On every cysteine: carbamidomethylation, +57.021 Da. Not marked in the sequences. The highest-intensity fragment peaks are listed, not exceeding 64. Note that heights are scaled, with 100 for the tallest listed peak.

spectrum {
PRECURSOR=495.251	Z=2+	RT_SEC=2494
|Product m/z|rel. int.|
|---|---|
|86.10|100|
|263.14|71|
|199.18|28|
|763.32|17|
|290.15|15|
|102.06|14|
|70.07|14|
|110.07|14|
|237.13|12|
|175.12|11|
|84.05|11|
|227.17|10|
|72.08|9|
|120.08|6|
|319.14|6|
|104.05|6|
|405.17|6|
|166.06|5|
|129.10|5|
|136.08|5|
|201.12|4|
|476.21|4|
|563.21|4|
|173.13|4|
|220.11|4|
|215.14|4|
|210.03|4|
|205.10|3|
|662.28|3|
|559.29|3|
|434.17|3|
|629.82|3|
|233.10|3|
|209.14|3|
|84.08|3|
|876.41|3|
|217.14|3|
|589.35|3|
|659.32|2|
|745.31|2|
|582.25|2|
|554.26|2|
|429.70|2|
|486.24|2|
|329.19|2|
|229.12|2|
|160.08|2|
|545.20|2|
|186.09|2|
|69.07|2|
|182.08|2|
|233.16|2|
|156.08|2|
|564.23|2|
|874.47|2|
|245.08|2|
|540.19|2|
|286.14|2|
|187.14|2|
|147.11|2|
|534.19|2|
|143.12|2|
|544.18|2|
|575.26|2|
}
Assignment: ILTVEDHY [confident]
Formula: C45H68N10O15
Intensity explained: 54%
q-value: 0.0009
Specificity: one end was not made by the enzyme
Peak labels:
72.08 → immonium V
84.05 → immonium E-H2O
86.10 → immonium L/I
102.06 → immonium E
110.07 → immonium H
136.08 → immonium Y
173.13 → internal-TV-CO
182.08 → y1
187.14 → internal-LT-CO
199.18 → a2
201.12 → internal-TV
215.14 → internal-LT
227.17 → b2
229.12 → internal-VE
245.08 → internal-ED
319.14 → y2
429.70 → y7-H2O(2+)
434.17 → y3
486.24 → p-H2O(2+)
545.20 → y4-H2O
563.21 → y4
662.28 → y5
745.31 → y6-H2O
763.32 → y6
876.41 → y7

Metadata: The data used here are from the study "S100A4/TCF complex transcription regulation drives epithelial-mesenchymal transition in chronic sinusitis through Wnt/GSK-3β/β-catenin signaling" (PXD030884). Organism: Homo sapiens. Experimental condition: material: nasal mucosa tissue; clinical group: chronic rhinosinusitis. The enzyme used for digestion was trypsin. Peptides were fragmented with HCD and the spectra were recorded on Q Exactive HF.